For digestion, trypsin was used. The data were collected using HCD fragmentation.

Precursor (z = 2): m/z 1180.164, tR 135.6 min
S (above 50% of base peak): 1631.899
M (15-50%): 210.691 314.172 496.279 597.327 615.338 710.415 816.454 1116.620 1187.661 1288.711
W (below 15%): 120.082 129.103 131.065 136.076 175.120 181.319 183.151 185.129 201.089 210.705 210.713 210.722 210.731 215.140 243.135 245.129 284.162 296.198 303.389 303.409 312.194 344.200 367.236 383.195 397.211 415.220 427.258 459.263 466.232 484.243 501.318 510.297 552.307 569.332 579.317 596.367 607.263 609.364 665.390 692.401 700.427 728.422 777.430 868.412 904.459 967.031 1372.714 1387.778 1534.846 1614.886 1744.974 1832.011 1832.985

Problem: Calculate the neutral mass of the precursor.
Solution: The value is 2358.313 Da, the product of (m/z − 1.00728) and 2.

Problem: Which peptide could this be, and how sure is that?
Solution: IAELTSLPFVTAPNKFEALAAR (99%)

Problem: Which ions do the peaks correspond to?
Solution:
- 120.082: imm. F
- 175.120: y1
- 185.129: b2
- 201.089: internal AE
- 215.140: internal LT
- 243.135: internal EL
- 245.129: internal PF
- 314.172: b3
- 344.200: internal PFV
- 415.220: internal AELT
- 427.258: b4
- 501.318: y5
- 510.297: b5-H2O
- 597.327: b6-H2O
- 615.338: b6
- 700.427: a7
- 710.415: b7-H2O
- 728.422: b7
- 777.430: y7
- 816.454: y15++
- 967.031: y18++
- 1116.620: y10
- 1187.661: y11
- 1288.711: y12
- 1387.778: y13
- 1534.846: y14
- 1614.886: y15-NH3
- 1631.899: y15
- 1744.974: y16
- 1832.011: y17

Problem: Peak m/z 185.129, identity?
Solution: That peak, m/z 185.129, is b2: the first 2 residues (IA), charge 1+.